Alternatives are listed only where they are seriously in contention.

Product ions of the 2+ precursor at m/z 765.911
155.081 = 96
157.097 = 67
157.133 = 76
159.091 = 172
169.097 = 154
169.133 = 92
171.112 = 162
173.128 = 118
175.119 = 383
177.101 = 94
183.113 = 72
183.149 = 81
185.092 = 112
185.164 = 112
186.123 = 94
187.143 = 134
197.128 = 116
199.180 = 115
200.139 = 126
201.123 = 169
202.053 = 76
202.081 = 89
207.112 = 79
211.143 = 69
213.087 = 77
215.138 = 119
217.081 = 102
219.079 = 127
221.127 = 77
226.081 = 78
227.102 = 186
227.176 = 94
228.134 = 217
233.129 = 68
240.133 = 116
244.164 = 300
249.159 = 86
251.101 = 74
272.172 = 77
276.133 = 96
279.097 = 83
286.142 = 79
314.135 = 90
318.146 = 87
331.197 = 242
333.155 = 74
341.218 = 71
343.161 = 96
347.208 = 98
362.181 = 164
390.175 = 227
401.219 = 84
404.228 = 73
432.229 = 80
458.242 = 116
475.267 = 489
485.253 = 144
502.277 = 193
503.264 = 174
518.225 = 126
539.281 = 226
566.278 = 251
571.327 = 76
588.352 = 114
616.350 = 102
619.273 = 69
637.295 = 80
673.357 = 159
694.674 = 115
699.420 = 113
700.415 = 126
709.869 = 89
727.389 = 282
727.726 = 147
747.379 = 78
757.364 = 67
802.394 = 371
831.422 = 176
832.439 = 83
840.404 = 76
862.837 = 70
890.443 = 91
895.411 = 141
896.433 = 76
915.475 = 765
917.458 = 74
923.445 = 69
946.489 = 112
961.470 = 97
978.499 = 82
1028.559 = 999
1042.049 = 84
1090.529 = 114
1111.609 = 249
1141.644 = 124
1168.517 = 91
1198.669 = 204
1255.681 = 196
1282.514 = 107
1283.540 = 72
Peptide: AGFGGIILEDQVSPK - 99%
Modifications: none
Calculated monoisotopic mass: 1529.8090 Da
Intensity explained: 39%
Bond coverage: 9 of 14
Annotation:
internal GGI	228.134
y2	244.164
b3	276.133
y3	331.197
b4	333.155
internal GGII	341.218
internal DQV	343.161
a5	362.181
b5	390.175
y8^2+	458.242
a6	475.267
b6-H2O	485.253
b6	503.264
y10^2+	571.327
a7	588.352
b7	616.350
y6	673.357
y7	802.394
y8	915.475
y9	1028.559
y10	1141.644
y11	1198.669
y12	1255.681

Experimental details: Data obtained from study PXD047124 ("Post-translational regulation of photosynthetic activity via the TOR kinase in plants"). This sample is of Nicotiana benthamiana origin. Experimental condition: material: leaf; treatment: biotin labelling; time: 30 min; extract: streptavidin enrichment of biotinylated proteins. Enzymatic digestion was performed using trypsin. MS2 spectra: HCD, acquired on Q Exactive.